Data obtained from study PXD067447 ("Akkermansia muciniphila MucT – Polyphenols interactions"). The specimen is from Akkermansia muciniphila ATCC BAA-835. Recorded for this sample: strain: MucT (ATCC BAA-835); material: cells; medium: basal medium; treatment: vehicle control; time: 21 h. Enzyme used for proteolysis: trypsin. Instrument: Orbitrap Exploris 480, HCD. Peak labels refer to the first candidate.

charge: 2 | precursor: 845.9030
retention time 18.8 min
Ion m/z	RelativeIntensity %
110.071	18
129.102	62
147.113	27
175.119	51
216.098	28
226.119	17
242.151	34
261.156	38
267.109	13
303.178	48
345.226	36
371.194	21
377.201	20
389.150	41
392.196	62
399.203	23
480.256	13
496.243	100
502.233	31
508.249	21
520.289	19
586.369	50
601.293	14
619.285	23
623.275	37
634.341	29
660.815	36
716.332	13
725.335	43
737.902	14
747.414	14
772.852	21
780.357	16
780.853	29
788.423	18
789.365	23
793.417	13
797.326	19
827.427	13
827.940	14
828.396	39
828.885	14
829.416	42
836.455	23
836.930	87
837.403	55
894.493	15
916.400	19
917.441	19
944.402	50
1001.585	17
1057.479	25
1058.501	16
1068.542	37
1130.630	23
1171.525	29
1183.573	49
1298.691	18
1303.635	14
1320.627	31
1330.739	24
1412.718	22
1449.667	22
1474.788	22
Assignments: 147.113 (y1), 261.156 (y2), 392.196 (y3), 520.289 (y4), 634.341 (y5), 747.414 (y6), 894.493 (y7), 1068.542 (y9), 1183.573 (y10), 1320.627 (y11), 660.815 (y11++), 1449.667 (y12), 725.335 (y12++), 789.365 (y13++), 242.151 (b2), 371.194 (b3), 508.249 (b4), 623.275 (b5), 797.326 (b7), 944.402 (b8), 1057.479 (b9), 1171.525 (b10), 772.852 (b13++), 129.102 (y1-H2O), 716.332 (y12-H2O++), 780.357 (y13-H2O++), 780.853 (y13-NH3++), 480.256 (a4), 916.400 (a8), 837.403 (p-NH3++), 267.109 (internal EH), 110.071 (H immonium)
Interpretation: IQEHDCAFINKMNK - 90%
Elemental formula: C72H115N21O22S2
Calculated mass: 1689.7967 Da
Cleavages seen: 12 of 13
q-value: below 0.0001
Protein match: Beta-lactamase domain protein (Amuc_0238, B2UMD2)
Taxon: Akkermansia muciniphila